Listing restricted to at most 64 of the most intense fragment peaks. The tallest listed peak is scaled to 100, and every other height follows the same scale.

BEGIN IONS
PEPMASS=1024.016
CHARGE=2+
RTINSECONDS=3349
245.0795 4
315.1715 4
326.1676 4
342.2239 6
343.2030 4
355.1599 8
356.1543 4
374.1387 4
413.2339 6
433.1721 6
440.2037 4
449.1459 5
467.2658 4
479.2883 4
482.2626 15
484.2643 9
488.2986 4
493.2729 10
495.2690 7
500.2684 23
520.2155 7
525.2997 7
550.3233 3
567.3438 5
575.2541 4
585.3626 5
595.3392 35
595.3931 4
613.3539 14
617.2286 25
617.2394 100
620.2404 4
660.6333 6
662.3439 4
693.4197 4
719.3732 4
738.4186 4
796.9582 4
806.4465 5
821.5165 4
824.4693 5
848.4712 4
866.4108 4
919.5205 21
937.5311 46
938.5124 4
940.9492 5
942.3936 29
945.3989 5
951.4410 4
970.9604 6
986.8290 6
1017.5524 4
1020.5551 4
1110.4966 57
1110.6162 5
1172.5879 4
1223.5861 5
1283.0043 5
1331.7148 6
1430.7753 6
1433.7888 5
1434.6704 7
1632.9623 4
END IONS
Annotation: 449.15 [y4] | 617.24 [y6] | 942.39 [y9] | 1110.50 [y11] | 1223.59 [y12] | 1434.67 [y14] | 413.23 [b4] | 500.27 [b5] | 613.35 [b6] | 937.53 [b9] | 1331.71 [b13] | 1430.78 [b14] | 245.08 [y2-H2O] | 482.26 [b5-H2O] | 595.34 [b6-H2O] | 806.45 [b8-H2O] | 919.52 [b9-H2O] | 1017.55 [b10-NH3] | 326.17 [int PEV] | 355.16 [int PAGE] | 493.27 [int PNIPA]
Top candidate: DLLASLPNIPAPEVPAGEDE (0.90)
Modifications: none | Elemental formula: C90H143N21O33 | Calculated monoisotopic mass: 2046.0157 Da | Explained intensity: 65% | Bonds covered: 9 of 19 | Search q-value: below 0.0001 | From protein: Serine--tRNA ligase (serS, B8GX53) | Residues: 100-119 | Protein's organism: Caulobacter vibrioides

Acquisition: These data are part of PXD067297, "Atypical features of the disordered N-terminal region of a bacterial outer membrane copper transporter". The sample originates from Caulobacter vibrioides NA1000. Conditions of this sample: strain: NA1000; medium: PYE. The digestion used trypsin. The spectra were recorded on timsTOF Pro.